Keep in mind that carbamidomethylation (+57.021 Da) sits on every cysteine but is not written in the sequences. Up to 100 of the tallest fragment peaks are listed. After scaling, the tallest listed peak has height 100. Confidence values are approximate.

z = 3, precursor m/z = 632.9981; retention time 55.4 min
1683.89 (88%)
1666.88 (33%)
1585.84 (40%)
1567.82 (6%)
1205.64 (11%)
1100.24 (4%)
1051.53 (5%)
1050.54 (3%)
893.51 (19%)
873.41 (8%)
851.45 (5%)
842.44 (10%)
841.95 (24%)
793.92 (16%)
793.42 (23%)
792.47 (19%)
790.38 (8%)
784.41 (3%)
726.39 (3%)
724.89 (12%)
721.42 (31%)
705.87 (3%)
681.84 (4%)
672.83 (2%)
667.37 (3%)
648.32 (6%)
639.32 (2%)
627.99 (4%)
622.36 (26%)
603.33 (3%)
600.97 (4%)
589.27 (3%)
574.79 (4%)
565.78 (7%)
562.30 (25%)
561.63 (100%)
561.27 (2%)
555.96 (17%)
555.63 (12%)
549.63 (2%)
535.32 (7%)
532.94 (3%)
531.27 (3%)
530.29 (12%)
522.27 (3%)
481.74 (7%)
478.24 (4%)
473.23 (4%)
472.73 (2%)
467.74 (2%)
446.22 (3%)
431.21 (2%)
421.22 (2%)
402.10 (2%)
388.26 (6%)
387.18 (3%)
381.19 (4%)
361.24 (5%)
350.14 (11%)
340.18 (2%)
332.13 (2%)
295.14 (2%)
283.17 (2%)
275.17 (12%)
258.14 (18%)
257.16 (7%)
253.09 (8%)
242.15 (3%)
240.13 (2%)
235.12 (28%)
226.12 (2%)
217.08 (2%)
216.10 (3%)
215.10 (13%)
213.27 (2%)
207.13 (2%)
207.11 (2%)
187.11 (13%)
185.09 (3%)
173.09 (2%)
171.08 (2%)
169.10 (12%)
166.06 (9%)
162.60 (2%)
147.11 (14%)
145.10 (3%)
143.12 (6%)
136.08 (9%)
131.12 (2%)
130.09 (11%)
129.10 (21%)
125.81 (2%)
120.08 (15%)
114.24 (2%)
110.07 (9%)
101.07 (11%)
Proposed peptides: {"VDPHDKPSQTAVSFLQK": "99%"}
Theoretical neutral mass: 1895.9741 Da | Mass error: -0.9 ppm | Bond coverage: 13 of 16 | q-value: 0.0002
Labelled peaks: 147.11 y1, 275.17 y2, 388.26 y3, 535.32 y4, 622.36 y5, 721.42 y6, 792.47 y7, 893.51 y8, 1205.64 y11, 603.33 y11++, 667.37 y12++, 724.89 y13++, 1585.84 y14, 793.42 y14++, 841.95 y15++, 561.63 y15+++, 215.10 b2, 681.84 b13++, 129.10 y1-H2O, 130.09 y1-NH3, 257.16 y2-H2O, 258.14 y2-NH3, 1567.82 y14-H2O, 784.41 y14-H2O++, 672.83 b13-H2O++, 187.11 a2, 350.14 int DPH, 381.19 int HDK, 478.24 int PHDK, 101.07 Q immonium, 110.07 H immonium, 120.08 F immonium

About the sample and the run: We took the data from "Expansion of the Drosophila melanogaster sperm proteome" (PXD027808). Sample from Drosophila melanogaster. Experimental condition: strain: w1118; material: sperm from seminal vesicles; time: 7 days old; medium: cornmeal medium. Proteins were cut into peptides with trypsin. Analysis was carried out on Q Exactive.